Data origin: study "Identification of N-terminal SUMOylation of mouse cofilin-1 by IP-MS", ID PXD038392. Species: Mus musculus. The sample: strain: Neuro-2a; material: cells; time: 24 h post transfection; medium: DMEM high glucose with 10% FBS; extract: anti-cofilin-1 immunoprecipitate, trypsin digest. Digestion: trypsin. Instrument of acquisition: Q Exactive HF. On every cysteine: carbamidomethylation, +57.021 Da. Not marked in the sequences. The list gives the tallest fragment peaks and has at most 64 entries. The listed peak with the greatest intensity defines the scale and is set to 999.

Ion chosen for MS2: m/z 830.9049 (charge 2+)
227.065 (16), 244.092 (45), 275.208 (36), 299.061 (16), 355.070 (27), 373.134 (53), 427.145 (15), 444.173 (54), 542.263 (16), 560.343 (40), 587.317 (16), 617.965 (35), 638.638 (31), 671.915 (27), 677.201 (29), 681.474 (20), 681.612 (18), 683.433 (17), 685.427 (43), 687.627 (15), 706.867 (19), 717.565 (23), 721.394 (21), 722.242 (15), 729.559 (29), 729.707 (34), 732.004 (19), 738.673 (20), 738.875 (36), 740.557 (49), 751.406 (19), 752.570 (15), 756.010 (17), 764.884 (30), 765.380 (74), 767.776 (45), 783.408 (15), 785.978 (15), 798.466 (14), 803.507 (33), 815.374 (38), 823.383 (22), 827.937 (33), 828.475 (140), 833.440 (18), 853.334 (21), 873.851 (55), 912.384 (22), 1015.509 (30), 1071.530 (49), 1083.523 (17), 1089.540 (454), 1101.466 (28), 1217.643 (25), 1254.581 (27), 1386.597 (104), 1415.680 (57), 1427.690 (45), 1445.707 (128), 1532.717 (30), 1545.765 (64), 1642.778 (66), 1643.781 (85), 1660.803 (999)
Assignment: DQEAKPSTEDLGDKK, firm
Molecular formula: C68H113N19O29 | Calculated mass: 1659.7952 Da | Precursor mass error: +0.1 ppm | Bond coverage: 7 of 14 | Termini: one end was not made by the enzyme
Fragment matches:
y2 +KK	275.208
y5 +LGD	560.343
y10	1089.540
y11 +K	1217.643
y14 +QEA	1545.765
b2 +DQ	244.092
b3 +E	373.134
b4 +A	444.173
b10	1101.466
b13 +LGD	1386.597
y10-H2O	1071.530
y14-NH3(2+)	764.884
b2-NH3	227.065
b4-NH3	427.145
precursor	1660.803